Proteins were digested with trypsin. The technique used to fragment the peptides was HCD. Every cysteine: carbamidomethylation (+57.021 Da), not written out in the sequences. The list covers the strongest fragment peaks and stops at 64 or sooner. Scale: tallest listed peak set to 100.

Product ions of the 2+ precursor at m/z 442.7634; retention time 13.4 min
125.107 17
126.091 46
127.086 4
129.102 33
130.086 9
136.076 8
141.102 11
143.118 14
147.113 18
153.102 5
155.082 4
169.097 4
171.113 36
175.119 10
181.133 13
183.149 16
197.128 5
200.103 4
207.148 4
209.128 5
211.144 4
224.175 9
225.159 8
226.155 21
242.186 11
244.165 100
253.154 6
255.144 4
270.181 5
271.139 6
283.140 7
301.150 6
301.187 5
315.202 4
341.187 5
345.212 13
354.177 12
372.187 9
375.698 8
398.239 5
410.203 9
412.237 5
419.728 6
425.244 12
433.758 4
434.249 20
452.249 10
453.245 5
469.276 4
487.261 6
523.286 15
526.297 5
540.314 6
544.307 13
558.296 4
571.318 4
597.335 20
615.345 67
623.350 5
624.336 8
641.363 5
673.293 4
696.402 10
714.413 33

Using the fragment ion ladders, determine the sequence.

At charge 2+, a precursor m/z of 442.7634 gives a neutral mass of 883.512 Da.

y series, C-terminal end first, starting from the mass of water plus a proton (19.018):
y1 147.113: +128.095 = K
y2 244.165: +97.052 = P
y3 345.212: +101.047 = T
y 544.307: +199.095 = a gap that could be A + Q
y 615.345: +71.038 = A
y 714.413: +99.068 = V
What remains between the final y ion and the whole peptide (MH+)? 170.11 = a gap that could be A + V, or G + L/I

From the N-terminus, the b series, with one proton (1.007) as its origin:
b 171.113: +170.106 = a gap that could be A + V, or G + L/I
b 270.181: +99.068 = V
b 398.239: +128.058 = a gap that could be Q, or A + G
b 469.276: +71.037 = A
b 540.314: +71.038 = A
b 641.363: +101.049 = T
Whole peptide (MH+, less water) minus the last b ion: 225.15 = a gap that could be K + P

Given the precursor mass, the b ion at 398.239 and the y ion at 544.307 break bonds that are 57.02 apart: G

Together the steps give [170.106]VAGAATPK, with each open stretch written as its mass.

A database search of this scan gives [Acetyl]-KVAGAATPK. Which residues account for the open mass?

170.106: [Acetyl]-K, 170.106 by calculation
The peptide's calculated mass is 883.513 Da.

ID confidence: 0.99
Peak labels: y2 244.165, y7 615.345, b1 171.113, y8 714.413, y1-H2O 129.102, y2-H2O 226.155, parent-NH3^2+ 434.249, y7-H2O 597.335, y1 147.113, b6-NH3 523.286, a1 143.118, y6 544.307, y3 345.212, a2 242.186, b5-NH3 452.249, y8-H2O 696.402, y1-NH3 130.086, b7-NH3 624.336, internal AGAA 271.139, b2-NH3 253.154, internal GAAT 301.150, b6 540.314, b7-H2O 623.350, b7 641.363, b2 270.181, b4 398.239, y6-H2O 526.297, b5 469.276, internal AGA 200.103, parent-H2O^2+ 433.758